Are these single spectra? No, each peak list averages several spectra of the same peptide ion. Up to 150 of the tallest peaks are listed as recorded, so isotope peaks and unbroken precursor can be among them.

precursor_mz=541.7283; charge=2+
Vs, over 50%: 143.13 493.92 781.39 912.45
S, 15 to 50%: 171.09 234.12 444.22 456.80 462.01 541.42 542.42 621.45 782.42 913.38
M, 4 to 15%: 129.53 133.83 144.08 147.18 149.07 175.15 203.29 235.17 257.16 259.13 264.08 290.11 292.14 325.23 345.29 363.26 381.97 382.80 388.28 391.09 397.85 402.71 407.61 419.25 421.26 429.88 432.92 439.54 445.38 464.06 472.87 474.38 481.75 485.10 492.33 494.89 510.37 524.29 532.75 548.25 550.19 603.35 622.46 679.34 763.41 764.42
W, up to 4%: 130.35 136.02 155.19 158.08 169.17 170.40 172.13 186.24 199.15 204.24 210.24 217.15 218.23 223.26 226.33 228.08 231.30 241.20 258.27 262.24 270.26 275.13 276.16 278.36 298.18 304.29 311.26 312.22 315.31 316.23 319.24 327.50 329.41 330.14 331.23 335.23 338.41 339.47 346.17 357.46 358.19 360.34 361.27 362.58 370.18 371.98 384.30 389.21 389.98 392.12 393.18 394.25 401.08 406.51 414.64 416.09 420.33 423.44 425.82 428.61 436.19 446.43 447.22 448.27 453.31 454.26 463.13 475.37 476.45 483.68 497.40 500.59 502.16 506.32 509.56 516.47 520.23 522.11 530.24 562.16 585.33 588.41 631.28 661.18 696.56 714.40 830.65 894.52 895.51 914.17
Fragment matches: 143.13 a2 | 147.18 y1 | 171.09 b2 | 234.12 y2 | 345.29 y3-H2O | 363.26 y3 | 391.09 y6²⁺ | 444.22 b4-H2O | 456.80 y7²⁺ | 462.01 b4 | 463.13 b4 isotope | 492.33 y4 | 621.45 y5 | 622.46 y5 isotope | 781.39 y6 | 782.42 y6 isotope | 912.45 y7 | 913.38 y7 isotope
Assignment: AVMC[Carbamidomethyl]EEESK
Probability: 99%
PTMs: carbamidomethylation on C4
Theoretical neutral mass: 1081.4420 Da
Order not shown by the fragments: A1-V2

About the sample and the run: The biological material was derived from Zea mays. Ions fragmented via HCD. Expect fragment mass errors of up to 0.5 m/z.